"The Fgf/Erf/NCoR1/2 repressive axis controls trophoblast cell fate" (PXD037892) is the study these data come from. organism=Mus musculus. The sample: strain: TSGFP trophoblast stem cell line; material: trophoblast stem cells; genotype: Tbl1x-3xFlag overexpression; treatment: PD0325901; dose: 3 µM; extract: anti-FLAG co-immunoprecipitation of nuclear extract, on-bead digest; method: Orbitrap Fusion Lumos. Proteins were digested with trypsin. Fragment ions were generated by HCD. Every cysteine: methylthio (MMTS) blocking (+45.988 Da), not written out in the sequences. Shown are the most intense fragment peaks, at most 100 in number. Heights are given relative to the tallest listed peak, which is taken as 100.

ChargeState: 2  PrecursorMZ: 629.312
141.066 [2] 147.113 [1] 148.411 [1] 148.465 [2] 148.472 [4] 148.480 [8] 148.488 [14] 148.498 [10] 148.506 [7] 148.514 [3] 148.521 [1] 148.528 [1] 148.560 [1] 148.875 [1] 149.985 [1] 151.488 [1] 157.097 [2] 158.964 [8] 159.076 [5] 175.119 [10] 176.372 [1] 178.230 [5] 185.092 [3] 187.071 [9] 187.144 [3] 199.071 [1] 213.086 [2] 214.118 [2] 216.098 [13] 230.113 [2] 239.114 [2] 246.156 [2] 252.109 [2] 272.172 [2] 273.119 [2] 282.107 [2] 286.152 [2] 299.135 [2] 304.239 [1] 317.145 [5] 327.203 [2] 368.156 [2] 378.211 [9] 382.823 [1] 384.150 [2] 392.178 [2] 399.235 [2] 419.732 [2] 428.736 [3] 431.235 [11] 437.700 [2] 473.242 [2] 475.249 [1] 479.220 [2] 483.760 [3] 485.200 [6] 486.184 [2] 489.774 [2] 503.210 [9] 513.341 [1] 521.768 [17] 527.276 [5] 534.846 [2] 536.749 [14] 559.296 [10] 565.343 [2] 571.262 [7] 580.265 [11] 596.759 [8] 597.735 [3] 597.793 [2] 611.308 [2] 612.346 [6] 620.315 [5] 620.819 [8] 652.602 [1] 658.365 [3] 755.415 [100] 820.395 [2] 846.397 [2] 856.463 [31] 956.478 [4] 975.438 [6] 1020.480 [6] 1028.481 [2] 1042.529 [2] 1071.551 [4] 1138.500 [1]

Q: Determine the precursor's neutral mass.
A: Multiplying (m/z − 1.00728) by 2 gives a neutral mass of 1256.609 Da.

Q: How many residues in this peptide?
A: 12 residues long.

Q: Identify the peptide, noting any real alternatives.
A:
1. GESQTPVQGQAR [99%]

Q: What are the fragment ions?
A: 159.076: a2, 175.119: y1, 187.071: b2, 216.098: internal SQ, 230.113: internal QT, 246.156: y2, 299.135: internal SQT-H2O, 317.145: internal SQT, 378.211: y7 2+, 384.150: b4-H2O, 419.732: y8-H2O 2+, 428.736: y8 2+, 431.235: y4, 483.760: y9-H2O 2+, 485.200: b5-H2O, 486.184: b5-NH3, 503.210: b5, 527.276: y10-H2O 2+, 559.296: y5, 658.365: y6, 755.415: y7, 856.463: y8, 1071.551: y10